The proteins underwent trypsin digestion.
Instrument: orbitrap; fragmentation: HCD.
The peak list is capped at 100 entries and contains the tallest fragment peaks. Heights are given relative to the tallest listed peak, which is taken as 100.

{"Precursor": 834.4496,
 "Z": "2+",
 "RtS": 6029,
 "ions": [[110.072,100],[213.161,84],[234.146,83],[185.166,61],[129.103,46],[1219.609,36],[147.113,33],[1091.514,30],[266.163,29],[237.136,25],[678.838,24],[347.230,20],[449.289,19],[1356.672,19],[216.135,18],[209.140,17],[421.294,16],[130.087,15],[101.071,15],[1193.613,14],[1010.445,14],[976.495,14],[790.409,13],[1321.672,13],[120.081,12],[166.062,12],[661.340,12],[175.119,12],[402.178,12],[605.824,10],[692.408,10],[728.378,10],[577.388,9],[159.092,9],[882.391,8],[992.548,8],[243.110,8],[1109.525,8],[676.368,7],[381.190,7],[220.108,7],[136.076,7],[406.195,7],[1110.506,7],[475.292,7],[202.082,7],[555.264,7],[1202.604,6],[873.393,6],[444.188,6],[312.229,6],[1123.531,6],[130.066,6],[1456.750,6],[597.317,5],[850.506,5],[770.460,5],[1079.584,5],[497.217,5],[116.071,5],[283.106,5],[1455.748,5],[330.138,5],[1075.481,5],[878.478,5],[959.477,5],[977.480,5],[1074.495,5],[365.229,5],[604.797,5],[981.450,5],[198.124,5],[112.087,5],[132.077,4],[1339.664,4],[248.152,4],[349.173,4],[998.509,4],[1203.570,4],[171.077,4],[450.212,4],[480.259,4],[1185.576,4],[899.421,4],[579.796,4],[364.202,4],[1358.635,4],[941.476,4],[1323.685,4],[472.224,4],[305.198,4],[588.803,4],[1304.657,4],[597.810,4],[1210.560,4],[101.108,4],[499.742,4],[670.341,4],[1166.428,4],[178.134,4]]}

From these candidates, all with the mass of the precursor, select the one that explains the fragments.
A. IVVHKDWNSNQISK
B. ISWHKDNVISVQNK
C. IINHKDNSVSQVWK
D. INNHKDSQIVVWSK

Answer: A

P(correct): 99%
Peak identities:
147.113	y1
234.146	y2
347.230	y3
475.292	y4
676.368	y6
790.409	y7
976.495	y8
1091.514	y9
1219.609	y10
1356.672	y11
678.838	y11^2+
1455.748	y12
728.378	y12^2+
213.161	b2
312.229	b3
449.289	b4
577.388	b5
692.408	b6
878.478	b7
992.548	b8
1079.584	b9
1193.613	b10
597.317	b10^2+
1321.672	b11
661.340	b11^2+
129.103	y1-18
130.087	y1-17
216.135	y2-18
959.477	y8-17
1074.495	y9-17
1339.664	y11-17
588.803	b10-17^2+
1304.657	b11-17
185.166	a2
421.294	a4
202.082	int. NS
209.140	int. VH-28
237.136	int. VH
243.110	int. NQ
266.163	int. HK
365.229	int. VHK
381.190	int. HKD
444.188	int. NSNQ
480.259	int. VHKD
101.071	immonium Q
101.108	immonium K
110.072	immonium H
159.092	immonium W
1456.750	y12 isotope